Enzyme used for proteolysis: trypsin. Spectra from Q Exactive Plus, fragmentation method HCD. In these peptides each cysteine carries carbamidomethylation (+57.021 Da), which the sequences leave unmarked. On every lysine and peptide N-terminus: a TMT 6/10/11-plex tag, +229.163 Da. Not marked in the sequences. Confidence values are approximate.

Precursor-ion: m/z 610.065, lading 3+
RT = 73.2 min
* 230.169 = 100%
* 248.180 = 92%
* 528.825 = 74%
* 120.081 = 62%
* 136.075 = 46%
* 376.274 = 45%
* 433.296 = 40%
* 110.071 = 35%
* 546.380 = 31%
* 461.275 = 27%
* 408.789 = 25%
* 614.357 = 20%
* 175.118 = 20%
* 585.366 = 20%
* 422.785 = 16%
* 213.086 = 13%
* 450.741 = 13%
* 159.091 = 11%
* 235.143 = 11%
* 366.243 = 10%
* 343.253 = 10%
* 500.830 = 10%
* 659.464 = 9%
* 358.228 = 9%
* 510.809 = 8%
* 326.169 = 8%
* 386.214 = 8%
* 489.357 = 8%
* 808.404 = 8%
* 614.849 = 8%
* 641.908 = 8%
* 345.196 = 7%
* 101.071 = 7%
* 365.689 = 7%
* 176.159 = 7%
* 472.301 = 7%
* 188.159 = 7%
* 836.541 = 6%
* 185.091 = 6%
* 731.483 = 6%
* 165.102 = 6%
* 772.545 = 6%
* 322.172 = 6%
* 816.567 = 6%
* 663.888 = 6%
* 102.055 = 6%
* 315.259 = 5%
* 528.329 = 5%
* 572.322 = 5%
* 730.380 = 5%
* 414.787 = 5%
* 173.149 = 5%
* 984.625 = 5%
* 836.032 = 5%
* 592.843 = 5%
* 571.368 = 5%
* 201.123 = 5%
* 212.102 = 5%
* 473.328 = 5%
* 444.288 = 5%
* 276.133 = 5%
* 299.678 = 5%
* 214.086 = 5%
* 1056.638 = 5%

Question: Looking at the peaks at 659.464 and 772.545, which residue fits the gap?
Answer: They sit 113.081 apart, and that matches leucine or isoleucine (L/I) (residue mass 113.084).

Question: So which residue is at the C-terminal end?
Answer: Lysine [K].

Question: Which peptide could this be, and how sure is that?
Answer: KSGLPDLILGK (very strong)

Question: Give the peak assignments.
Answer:
* 230.17 = tag ion
* 528.83 = b6^2
* 376.27 = y1
* 433.30 = y2
* 546.38 = y3
* 585.37 = b7^2
* 422.79 = b4^2
* 366.24 = b3^2
* 659.46 = y4
* 326.17 = internal LPD
* 641.91 = b8^2
* 731.48 = b3
* 772.55 = y5
* 984.63 = y7
* 444.29 = y6^2
* 1056.64 = b6

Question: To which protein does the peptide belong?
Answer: Epidermal growth factor receptor substrate 15 (Eps15, P42567), residues 45 to 55.